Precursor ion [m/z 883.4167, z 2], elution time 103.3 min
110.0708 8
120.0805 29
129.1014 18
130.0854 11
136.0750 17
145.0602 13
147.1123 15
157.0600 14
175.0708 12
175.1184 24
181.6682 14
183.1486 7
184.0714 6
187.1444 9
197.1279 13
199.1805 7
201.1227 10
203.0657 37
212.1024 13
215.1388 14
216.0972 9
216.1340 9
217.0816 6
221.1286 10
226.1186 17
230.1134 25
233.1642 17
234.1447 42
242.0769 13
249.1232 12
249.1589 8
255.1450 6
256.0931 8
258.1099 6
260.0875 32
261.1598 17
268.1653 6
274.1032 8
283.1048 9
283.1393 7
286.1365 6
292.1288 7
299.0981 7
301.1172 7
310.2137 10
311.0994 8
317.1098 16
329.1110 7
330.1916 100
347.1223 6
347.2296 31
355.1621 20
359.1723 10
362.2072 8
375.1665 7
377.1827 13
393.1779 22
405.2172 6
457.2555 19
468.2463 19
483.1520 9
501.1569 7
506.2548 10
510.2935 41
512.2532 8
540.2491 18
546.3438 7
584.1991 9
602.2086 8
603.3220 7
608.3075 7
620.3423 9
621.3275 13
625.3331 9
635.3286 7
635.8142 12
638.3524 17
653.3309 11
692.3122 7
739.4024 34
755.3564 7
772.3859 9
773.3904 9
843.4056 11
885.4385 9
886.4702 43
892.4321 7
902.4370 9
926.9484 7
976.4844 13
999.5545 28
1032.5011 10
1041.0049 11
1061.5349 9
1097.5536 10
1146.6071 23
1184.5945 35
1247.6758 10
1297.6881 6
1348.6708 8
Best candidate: SDGSGDTFLFTQYLSK
Confidence in the match: secure
Modified residues: none | Calculated mass: 1764.8206 Da | Matched intensity: 45% | Taxon: Mycobacterium tuberculosis | Neutral mass: 1764.819 Da | Residues the ladder does not order: S1-D2, G5-D6
Fragment matches:
- 886.4702: y7
- 234.1447: y2
- 510.2935: y4
- 203.0657: b2
- 739.4024: y6
- 260.0875: b3
- 347.2296: y3
- 120.0805: Imm-F
- 999.5545: y8
- 1146.6071: y9
- 393.1779: int. TQY
- 129.1014: y1-H2O
- 540.2491: int. FTQY
- 136.0750: Imm-Y
- 638.3524: y5
- 317.1098: int. DGSG
- 147.1123: y1
- 621.3275: y5-NH3
- 242.0769: b3-H2O
- 377.1827: int. FTQ
- 175.0708: a2
- 130.0854: y1-NH3
- 1247.6758: y10
- 359.1723: int. FTQ-H2O
- 620.3423: y5-H2O
- 773.3904: y14-H2O 2+
- 216.1340: y2-H2O
- 362.2072: int. TFL
- 256.0931: int. GDT-H2O
- 602.2086: b7-H2O
- 274.1032: int. GDT
- 375.1665: int. TQY-H2O
- 329.1110: b4-H2O
- 501.1569: b6-H2O
- 347.1223: b4
- 405.2172: int. QYL

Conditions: Biological source: Mycobacterium tuberculosis H37Rv. Proteins were subjected to digestion with trypsin. Measurements were performed with Orbitrap Eclipse as the instrument.